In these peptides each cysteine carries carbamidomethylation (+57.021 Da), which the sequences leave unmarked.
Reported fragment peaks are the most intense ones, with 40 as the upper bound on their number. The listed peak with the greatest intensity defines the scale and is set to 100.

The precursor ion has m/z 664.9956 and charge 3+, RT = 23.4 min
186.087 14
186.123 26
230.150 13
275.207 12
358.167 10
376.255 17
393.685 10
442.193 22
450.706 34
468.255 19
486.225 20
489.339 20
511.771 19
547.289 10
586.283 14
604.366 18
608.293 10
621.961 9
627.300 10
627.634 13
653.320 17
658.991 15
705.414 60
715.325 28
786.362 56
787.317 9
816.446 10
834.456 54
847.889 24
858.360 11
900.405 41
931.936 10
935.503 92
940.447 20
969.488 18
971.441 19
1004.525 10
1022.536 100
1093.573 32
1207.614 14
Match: IGKGDDEANASTETDLTKK, probability 99%
PTMs: none
Molecular formula: C81H137N23O35
Theoretical neutral mass: 1991.9647 Da
Intensity explained: 93%
Source protein: Large ribosomal subunit protein uL3 (CTHT_0004490, G0RXW1)
Protein positions: 286-304
Organism: Chaetomium thermophilum
Observed mass: 1991.965 Da
Fragment matches:
1022.536: y9
935.503: y8
705.414: y6
786.362: b8
834.456: y7
900.405: b9
450.706: b9²⁺
1093.573: y10
715.325: b7
186.123: GK internal
847.889: y16²⁺
442.193: b9-NH3²⁺
489.339: y4
486.225: b10²⁺
940.447: y18²⁺
511.771: y9²⁺
971.441: b10
468.255: y8²⁺
604.366: y5
376.255: y3
658.991: parent-H2O³⁺
1207.614: y11
586.283: b6
186.087: AN internal
230.150: TK internal
627.634: y18³⁺ isotope
275.207: y2
547.289: y10²⁺
627.300: y18³⁺
1004.525: y9-H2O
816.446: y7-H2O
393.685: b8²⁺
358.167: b7²⁺
608.293: y17³⁺
931.936: y18-NH3²⁺

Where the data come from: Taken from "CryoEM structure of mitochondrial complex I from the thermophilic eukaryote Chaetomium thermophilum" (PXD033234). The sample was prepared from Thermochaetoides thermophila. Digestion enzyme: trypsin. Acquisition: HCD on Orbitrap Fusion Lumos.